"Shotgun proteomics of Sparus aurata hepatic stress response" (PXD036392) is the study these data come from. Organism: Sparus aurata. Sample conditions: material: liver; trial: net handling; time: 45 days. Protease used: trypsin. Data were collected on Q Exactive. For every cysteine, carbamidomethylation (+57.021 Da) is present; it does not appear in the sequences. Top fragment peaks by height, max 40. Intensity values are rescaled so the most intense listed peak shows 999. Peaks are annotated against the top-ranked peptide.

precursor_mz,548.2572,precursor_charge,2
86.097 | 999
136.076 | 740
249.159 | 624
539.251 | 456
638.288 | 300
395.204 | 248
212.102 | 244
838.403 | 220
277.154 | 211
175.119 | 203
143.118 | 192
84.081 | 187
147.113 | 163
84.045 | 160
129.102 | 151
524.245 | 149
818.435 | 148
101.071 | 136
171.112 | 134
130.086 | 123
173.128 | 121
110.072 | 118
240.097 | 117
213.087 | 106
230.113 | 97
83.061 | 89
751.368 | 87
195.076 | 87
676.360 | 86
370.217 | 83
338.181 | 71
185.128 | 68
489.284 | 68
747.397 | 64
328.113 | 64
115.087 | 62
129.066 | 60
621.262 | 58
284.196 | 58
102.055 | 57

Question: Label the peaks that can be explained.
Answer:
m/z 175.12: y1 +R
m/z 338.18: y2 +Y
m/z 395.20: y3 +G
m/z 524.25: y4 +E
m/z 638.29: y5 +N
m/z 751.37: y6 +L
m/z 838.40: y7 +S
m/z 621.26: y5-NH3
m/z 240.10: b2-H2O
m/z 328.11: b3-NH3
m/z 101.07: a1
m/z 230.11: a2
m/z 539.25: p-H2O++
m/z 84.05: immonium E-H2O
m/z 86.10: immonium L/I
m/z 102.06: immonium E
m/z 136.08: immonium Y

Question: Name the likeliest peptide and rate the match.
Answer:
1. QESLNEGYR (99%)

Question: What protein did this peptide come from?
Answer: Histidine triad nucleotide binding protein 2 (HINT2, A0A671UHA4), residues 125 to 133.

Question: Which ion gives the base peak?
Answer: For m/z 86.097, the assignment is immonium L/I: the immonium ion of leucine or isoleucine.

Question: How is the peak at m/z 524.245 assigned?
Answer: mz=524.245; ion=y4; description=the last 4 residues (EGYR), charge 1+

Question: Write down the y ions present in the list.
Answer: y1, y2, y3, y4, y5, y6 and y7.